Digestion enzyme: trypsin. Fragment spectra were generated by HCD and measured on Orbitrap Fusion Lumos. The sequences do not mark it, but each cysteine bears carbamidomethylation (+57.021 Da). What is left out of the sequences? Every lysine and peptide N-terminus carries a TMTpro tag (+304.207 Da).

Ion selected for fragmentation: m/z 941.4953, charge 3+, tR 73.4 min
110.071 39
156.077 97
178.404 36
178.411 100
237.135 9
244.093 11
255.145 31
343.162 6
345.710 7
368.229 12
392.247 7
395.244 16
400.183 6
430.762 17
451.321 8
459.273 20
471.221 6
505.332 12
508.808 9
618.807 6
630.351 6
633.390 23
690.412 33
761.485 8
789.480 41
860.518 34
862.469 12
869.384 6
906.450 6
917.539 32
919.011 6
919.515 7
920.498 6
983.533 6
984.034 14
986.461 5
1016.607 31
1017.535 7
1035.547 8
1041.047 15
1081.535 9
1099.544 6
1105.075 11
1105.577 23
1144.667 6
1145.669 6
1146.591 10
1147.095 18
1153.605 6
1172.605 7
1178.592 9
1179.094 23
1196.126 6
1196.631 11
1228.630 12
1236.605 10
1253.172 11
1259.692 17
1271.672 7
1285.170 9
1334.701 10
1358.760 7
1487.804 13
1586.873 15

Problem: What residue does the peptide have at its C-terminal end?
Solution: Histidine, written H.

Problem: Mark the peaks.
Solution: 156.077 y1; 255.145 y2; 368.229 y3; 986.461 y8; 1099.544 y9; 1236.605 y10; 618.807 y10^2; 392.247 b1; 505.332 b2; 633.390 b3; 690.412 b4; 789.480 b5; 860.518 b6; 917.539 b7; 1016.607 b8; 1144.667 b9; 1259.692 b10; 1358.760 b11; 1487.804 b12; 1586.873 b13; 862.469 b14^2; 919.011 b15^2; 983.533 b16^2; 1041.047 b17^2; 1105.075 b18^2; 1178.592 b19^2; 237.135 y2-18; 1035.547 y9-64; 1081.535 y9-18; 1172.605 y10-64; 1271.672 y11-64; 761.485 a5; 244.093 int(QD); 343.162 int(VQD); 400.183 int(GVQD); 110.071 imm. H; 919.515 b15^2 isotope; 1105.577 b18^2 isotope; 1145.669 b9 isotope; 1179.094 b19^2 isotope

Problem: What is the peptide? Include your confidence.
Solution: SLQGVAGVQDVEVHLEDQM[Oxidation]VLVH
Reliability: firm